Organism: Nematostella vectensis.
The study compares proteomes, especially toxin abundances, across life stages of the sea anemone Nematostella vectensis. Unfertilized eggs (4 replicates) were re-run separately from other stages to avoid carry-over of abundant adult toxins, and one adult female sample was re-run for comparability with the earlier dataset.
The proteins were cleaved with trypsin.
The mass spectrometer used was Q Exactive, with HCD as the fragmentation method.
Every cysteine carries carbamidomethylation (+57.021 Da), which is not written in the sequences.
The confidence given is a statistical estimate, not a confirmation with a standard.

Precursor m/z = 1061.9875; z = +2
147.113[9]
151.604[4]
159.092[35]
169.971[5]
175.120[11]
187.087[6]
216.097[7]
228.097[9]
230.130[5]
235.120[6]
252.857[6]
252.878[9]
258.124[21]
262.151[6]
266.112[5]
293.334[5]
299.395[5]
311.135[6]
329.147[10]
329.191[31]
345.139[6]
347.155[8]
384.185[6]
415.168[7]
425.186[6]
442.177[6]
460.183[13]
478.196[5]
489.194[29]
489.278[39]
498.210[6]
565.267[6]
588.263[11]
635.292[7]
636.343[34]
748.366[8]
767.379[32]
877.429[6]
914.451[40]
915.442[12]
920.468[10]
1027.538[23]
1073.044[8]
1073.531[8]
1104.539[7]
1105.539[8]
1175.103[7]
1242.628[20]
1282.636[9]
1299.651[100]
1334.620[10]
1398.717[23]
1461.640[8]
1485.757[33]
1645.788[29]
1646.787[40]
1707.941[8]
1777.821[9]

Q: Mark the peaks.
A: y1 +R 175.120, y2 +S 262.151, y5 +GGL 489.278, y6 +F 636.343, y7 +M 767.379, y8 +F 914.451, y9 +L 1027.538, y11 +NT 1242.628, y12 +G 1299.651, y13 +V 1398.717, y14 +S 1485.757, y15 +C 1645.788, b4 347.155, b5 +M 478.196, b3-H2O 228.097, b4-H2O 329.147, b5-H2O 460.183, int NT 216.097, y15 isotope 1646.787

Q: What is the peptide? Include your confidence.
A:
1) SSATMCSVGNTLFMFGGLSR, 0.99